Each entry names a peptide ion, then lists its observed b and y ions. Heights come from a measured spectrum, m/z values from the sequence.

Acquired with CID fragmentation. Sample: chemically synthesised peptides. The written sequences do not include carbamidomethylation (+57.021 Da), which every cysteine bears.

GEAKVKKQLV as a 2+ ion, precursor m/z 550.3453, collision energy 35
187.071|3 = b(2)
231.170|3 = y(2)
258.108|2 = b(3)
357.747|1 = y(6)++
359.229|2 = y(3)
371.235|4 = b(7)++
386.203|4 = b(4)
421.795|7 = y(7)++
435.264|10 = b(8)++
457.313|100 = y(8)++
485.272|18 = b(5)
487.324|16 = y(4)
491.806|81 = b(9)++
521.835|2 = y(9)++
613.367|4 = b(6)
615.419|14 = y(5)
714.487|20 = y(6)
741.462|4 = b(7)
842.582|3 = y(7)
869.520|5 = b(8)
913.619|2 = y(8)

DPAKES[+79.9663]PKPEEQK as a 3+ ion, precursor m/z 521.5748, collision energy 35
213.087|12 = b(2)
275.171|25 = y(2)
284.124|12 = b(3)
404.214|6 = y(3)
412.219|19 = b(4)
428.232|87 = y(7)++
467.208|69 = b(8)++
511.731|12 = y(8)++
515.734|94 = b(9)++
541.262|12 = b(5)
580.255|12 = b(10)++
630.309|100 = y(5)
640.300|37 = y(10)++
644.776|44 = b(11)++
675.819|19 = y(11)++
708.260|6 = b(6)
708.806|12 = b(12)++

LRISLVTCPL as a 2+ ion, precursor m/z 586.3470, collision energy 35
229.155|65 = y(2)
270.192|3 = b(2)
383.277|2 = b(3)
389.185|28 = y(3)
470.309|5 = b(4)
472.273|6 = b(8)++
490.233|24 = y(4)
520.800|10 = b(9)++
529.805|2 = y(9)++
682.461|54 = b(6)
702.385|2 = y(6)
783.509|31 = b(7)
902.502|4 = y(8)
943.539|100 = b(8)

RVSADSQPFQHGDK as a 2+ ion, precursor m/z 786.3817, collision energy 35
256.177|1 = b(2)
319.161|7 = y(3)
343.209|2 = b(3)
414.246|3 = b(4)
421.212|2 = b(8)++
456.220|14 = y(4)
494.746|1 = b(9)++
529.273|82 = b(5)
558.775|2 = b(10)++
584.279|4 = y(5)
615.281|3 = y(11)++
616.305|6 = b(6)
627.305|13 = b(11)++
655.815|12 = b(12)++
658.797|5 = y(12)++
708.331|2 = y(13)++
713.329|100 = b(13)++
731.347|2 = y(6)
744.363|60 = b(7)
828.400|38 = y(7)
841.416|3 = b(8)
988.485|18 = b(9)
1043.490|52 = y(9)
1116.543|49 = b(10)
1158.517|4 = y(10)
1253.602|17 = b(11)
1316.587|2 = y(12)
1415.655|2 = y(13)

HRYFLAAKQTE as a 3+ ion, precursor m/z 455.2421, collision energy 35
148.060|11 = y(1)
229.119|3 = b(3)++
249.108|19 = y(2)
288.653|32 = y(5)++
294.167|5 = b(2)
302.653|37 = b(4)++
324.172|15 = y(6)++
359.195|100 = b(5)++
377.167|13 = y(3)
380.714|45 = y(7)++
394.714|97 = b(6)++
430.232|39 = b(7)++
494.280|21 = b(8)++
505.262|21 = y(4)
535.779|10 = y(9)++
558.309|60 = b(9)++
576.299|61 = y(5)
604.299|31 = b(4)
608.833|65 = b(10)++
613.830|11 = y(10)++
647.336|77 = y(6)
717.383|24 = b(5)
760.420|6 = y(7)
788.420|11 = b(6)
859.457|11 = b(7)
987.552|3 = b(8)

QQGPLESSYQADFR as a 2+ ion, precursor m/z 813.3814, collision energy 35
257.124|2 = b(2)
322.187|25 = y(2)
437.214|14 = y(3)
508.251|27 = y(4)
524.283|2 = b(5)
608.286|2 = y(10)++
636.310|49 = y(5)
653.325|5 = b(6)
656.812|8 = y(11)++
685.323|26 = y(12)++
740.357|2 = b(7)
749.352|3 = y(13)++
799.373|19 = y(6)
886.405|31 = y(7)
973.437|100 = y(8)
990.453|2 = b(9)
1102.480|37 = y(9)
1118.511|3 = b(10)
1189.548|2 = b(11)
1215.564|2 = y(10)
1304.575|12 = b(12)
1312.617|8 = y(11)
1369.638|20 = y(12)

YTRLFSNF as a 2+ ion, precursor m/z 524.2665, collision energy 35
166.086|21 = y(1)
265.118|10 = b(2)
280.129|16 = y(2)
341.190|2 = b(5)++
367.161|36 = y(3)
384.706|2 = b(6)++
421.219|22 = b(3)
441.727|34 = b(7)++
442.735|38 = y(7)++
514.230|22 = y(4)
534.303|18 = b(4)
627.314|10 = y(5)
681.372|100 = b(5)
768.404|40 = b(6)
783.415|28 = y(6)
882.447|66 = b(7)
884.462|16 = y(7)

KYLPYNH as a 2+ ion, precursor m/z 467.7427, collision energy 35
156.077|10 = y(1)
270.120|3 = y(2)
292.166|10 = b(2)
390.208|7 = b(6)++
403.695|5 = y(6)++
405.250|31 = b(3)
530.236|100 = y(4)
643.320|46 = y(5)
665.366|2 = b(5)
779.409|15 = b(6)
806.383|71 = y(6)

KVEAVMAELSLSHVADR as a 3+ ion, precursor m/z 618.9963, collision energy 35
175.119|2 = y(1)
228.171|2 = b(2)
290.146|3 = y(2)
299.159|5 = y(5)++
342.675|4 = y(6)++
357.213|3 = b(3)
361.183|14 = y(3)
399.217|6 = y(7)++
428.250|3 = b(4)
429.723|2 = b(8)++
442.733|9 = y(8)++
460.251|17 = y(4)
486.265|3 = b(9)++
499.275|15 = y(9)++
527.319|10 = b(5)
529.781|3 = b(10)++
563.796|5 = y(10)++
586.323|2 = b(11)++
597.310|25 = y(5)
599.315|10 = y(11)++
658.359|6 = b(6)
664.835|24 = y(12)++
684.342|40 = y(6)
698.369|7 = b(13)++
714.369|18 = y(13)++
729.396|6 = b(7)
747.903|10 = b(14)++
749.888|29 = y(14)++
783.421|4 = b(15)++
797.426|32 = y(7)
814.409|94 = y(15)++
840.935|30 = b(16)++
858.439|14 = b(8)
863.943|100 = y(16)++
884.458|20 = y(8)
971.523|4 = b(9)
997.543|7 = y(9)
1058.555|4 = b(10)
1126.585|3 = y(10)
1171.639|2 = b(11)
1197.622|4 = y(11)
1258.671|3 = b(12)
1328.663|2 = y(12)

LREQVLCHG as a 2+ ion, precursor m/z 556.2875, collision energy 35
213.098|41 = y(2)
270.192|10 = b(2)
370.227|3 = b(6)++
373.129|31 = y(3)
399.235|5 = b(3)
450.242|4 = b(7)++
486.213|22 = y(4)
499.745|7 = y(8)++
518.771|78 = b(8)++
527.294|19 = b(4)
585.281|6 = y(5)
626.362|29 = b(5)
713.340|2 = y(6)
739.446|78 = b(6)
842.383|10 = y(7)
899.477|100 = b(7)

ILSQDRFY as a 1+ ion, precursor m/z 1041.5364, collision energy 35
314.207|2 = b(3)
329.150|2 = y(2)
442.266|3 = b(4)
485.251|100 = y(3)
557.293|8 = b(5)
600.278|13 = y(4)
713.394|80 = b(6)
728.336|9 = y(5)
815.368|18 = y(6)
860.462|41 = b(7)
928.452|5 = y(7)

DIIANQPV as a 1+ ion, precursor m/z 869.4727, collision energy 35
342.202|3 = b(3)
343.198|3 = y(3)
413.239|2 = b(4)
457.241|1 = y(4)
527.282|5 = b(5)
528.278|9 = y(5)
641.362|7 = y(6)
655.341|100 = b(6)
752.394|69 = b(7)